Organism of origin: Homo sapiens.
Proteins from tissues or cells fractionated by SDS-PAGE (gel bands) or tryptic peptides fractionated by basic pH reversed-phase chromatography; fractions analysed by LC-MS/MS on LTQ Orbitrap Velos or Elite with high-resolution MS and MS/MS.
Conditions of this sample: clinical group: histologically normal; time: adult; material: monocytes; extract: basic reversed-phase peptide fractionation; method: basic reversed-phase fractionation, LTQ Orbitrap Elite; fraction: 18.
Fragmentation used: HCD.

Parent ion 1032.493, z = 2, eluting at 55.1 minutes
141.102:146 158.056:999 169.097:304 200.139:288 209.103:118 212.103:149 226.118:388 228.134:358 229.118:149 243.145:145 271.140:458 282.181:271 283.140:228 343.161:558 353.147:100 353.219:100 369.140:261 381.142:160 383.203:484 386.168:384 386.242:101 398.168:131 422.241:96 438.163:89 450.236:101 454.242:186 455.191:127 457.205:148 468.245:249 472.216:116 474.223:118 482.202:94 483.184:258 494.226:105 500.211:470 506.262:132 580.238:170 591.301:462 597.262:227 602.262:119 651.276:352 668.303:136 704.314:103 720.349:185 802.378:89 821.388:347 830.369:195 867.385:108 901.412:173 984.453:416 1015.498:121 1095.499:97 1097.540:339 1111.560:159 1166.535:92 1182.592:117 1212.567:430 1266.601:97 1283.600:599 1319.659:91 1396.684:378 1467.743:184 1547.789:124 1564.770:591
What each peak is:
ion	m/z
y3 +HQV	383.203
y4 +A	454.242
y5 +H	591.301
y6 +E	720.349
y7 +T	821.388
y8 +Y	984.453
y9 +I	1097.540
y10 +D	1212.567
y11 +A	1283.600
y12 +L	1396.684
y14 +PA	1564.770
b1 +(carb)-N	158.056
b2 +I	271.140
b3 +D	386.168
b4 +N	500.211
b5 +P	597.262
b6 +A	668.303
y2-H2O	228.134
y2-NH3	229.118
b3-NH3	369.140
b4-H2O	482.202
b4-NH3	483.184
b5-NH3	580.238
b6-NH3	651.276
b16-NH3++	901.412
a2	243.145
a4	472.216
internal PA-CO	141.102
internal PA	169.097
internal HA	209.103
internal NP	212.103
internal PAL	282.181
internal NPA	283.140
internal IDN	343.161
internal PALA	353.219
internal DNPA	398.168
internal PALAD	468.245
internal HAHQ	474.223
Putative peptide: (carb)-NIDNPALADIYTEHAHQV, probability 99%
PTMs: carbamylation on the N-terminus
Elemental formula: C89H134N26O31
Bonds covered: 15 of 17
Protein match: WD repeat-containing protein 1 (WDR1, O75083)
Taxon: Homo sapiens
Neutral mass: 2062.971 Da
Residues the ladder does not order: H16-V18